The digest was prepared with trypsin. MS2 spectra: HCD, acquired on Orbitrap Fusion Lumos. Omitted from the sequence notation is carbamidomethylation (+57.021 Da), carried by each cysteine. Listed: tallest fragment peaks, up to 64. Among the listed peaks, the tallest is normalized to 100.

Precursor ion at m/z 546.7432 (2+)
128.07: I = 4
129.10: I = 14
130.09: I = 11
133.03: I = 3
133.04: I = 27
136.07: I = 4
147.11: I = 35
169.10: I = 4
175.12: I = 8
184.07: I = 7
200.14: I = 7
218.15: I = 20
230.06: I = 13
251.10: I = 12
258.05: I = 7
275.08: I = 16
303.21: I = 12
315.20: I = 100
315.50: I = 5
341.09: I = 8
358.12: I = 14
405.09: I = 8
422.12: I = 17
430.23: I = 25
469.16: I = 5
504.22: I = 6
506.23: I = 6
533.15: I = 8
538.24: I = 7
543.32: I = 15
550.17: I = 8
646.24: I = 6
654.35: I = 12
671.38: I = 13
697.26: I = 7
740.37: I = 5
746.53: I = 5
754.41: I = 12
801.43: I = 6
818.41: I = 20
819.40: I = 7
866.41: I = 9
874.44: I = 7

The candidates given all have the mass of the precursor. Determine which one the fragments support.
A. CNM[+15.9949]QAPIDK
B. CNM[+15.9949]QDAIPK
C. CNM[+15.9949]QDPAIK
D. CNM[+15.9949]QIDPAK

(D)

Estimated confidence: 0.99
Ions assigned: y1-H2O 129.10, y1-NH3 130.09, a1 133.04, y1 147.11, int. PA 169.10, y2-H2O 200.14, y2 218.15, b2-NH3 258.05, b2 275.08, y3 315.20, b3-CH4SO 358.12, b3-NH3 405.09, b3 422.12, y4 430.23, int. M[+15.9949]QID 504.22, b4-NH3 533.15, parent-NH3++ 538.24, y5 543.32, b4 550.17, b5-NH3 646.24, y6-NH3 654.35, y6 671.38, y7-CH4SO 754.41, y7 818.41